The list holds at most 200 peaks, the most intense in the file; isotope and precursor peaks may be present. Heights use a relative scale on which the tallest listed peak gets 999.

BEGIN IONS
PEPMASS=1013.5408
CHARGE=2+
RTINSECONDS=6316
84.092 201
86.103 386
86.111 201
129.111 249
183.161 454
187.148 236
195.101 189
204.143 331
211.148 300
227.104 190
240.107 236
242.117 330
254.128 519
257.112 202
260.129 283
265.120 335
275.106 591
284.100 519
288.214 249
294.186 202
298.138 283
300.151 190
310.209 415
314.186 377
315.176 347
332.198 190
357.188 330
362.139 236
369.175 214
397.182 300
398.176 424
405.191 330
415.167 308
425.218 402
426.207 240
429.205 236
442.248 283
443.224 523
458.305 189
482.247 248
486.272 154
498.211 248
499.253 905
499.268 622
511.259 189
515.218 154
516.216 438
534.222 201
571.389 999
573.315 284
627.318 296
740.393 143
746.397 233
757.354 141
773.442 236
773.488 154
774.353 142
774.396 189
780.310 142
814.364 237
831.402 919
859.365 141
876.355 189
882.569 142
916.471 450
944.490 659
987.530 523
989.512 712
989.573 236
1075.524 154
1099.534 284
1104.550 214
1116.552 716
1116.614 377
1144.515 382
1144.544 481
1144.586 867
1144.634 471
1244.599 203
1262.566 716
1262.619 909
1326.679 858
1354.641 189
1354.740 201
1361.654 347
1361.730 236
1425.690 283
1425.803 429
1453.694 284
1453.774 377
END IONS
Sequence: NRLDQFGLAEPIVIQQGK (confidence 99%)
PTMs: none
Chemical formula: C90H148N26O27
Error: -16.6 ppm
Explained intensity: 28%
Cleavages seen: 10 of 17
Protein match: Protein translocase subunit SecD (secD, A0ABD7CE38)
Position in protein: 149-166
Measured neutral mass: 2025.067 Da
Peaks accounted for: 204.143 [y2]; 254.128 [b2-NH3]; 298.138 [AEP internal]; 314.186 [y3-H2O]; 315.176 [y3-NH3]; 332.198 [y3]; 442.248 [y4-H2O]; 443.224 [y4-NH3]; 482.247 [b4-NH3]; 499.268 [b4]; 573.315 [y5]; 627.318 [b5]; 746.397 [a6]; 757.354 [b6-NH3]; 774.396 [b6]; 814.364 [b7-NH3]; 831.402 [b7]; 882.569 [y8]; 944.490 [b8]; 1144.586 [b10]; 1354.740 [b12]; 1425.803 [a13]; 1453.774 [b13]

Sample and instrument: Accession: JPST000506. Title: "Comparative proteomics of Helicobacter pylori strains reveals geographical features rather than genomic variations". Experimental condition: organism: Helicobacter pylori. The proteins underwent trypsin digestion.